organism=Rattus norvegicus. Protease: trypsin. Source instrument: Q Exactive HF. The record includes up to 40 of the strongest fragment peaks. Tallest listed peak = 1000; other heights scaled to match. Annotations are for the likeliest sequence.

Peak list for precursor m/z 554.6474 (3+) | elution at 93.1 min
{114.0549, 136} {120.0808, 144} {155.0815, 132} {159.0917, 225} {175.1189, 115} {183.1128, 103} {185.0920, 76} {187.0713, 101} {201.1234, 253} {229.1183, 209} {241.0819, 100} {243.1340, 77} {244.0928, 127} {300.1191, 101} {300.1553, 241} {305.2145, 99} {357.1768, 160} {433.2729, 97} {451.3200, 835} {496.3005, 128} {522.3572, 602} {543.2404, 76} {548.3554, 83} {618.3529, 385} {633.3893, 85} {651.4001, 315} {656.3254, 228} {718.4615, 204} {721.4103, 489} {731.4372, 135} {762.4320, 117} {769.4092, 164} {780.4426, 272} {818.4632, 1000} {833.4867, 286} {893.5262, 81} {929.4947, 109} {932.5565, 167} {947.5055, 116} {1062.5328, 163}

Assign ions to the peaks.
m/z 451.3200: y1 +K(+304.21)
m/z 522.3572: y2 +A
m/z 651.4001: y3 +E
m/z 780.4426: y4 +E
m/z 893.5262: y5 +L
m/z 229.1183: b2 +LD
m/z 300.1553: b3 +A
m/z 656.3254: b6 +LDQ
m/z 769.4092: b7 +L
m/z 633.3893: y3-H2O
m/z 762.4320: y4-H2O
m/z 201.1234: a2
m/z 357.1768: internal LDQ
m/z 305.2145: cleaved tag

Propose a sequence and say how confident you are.
LDALDQLLEEAK(+304.21)
Est. probability: 0.99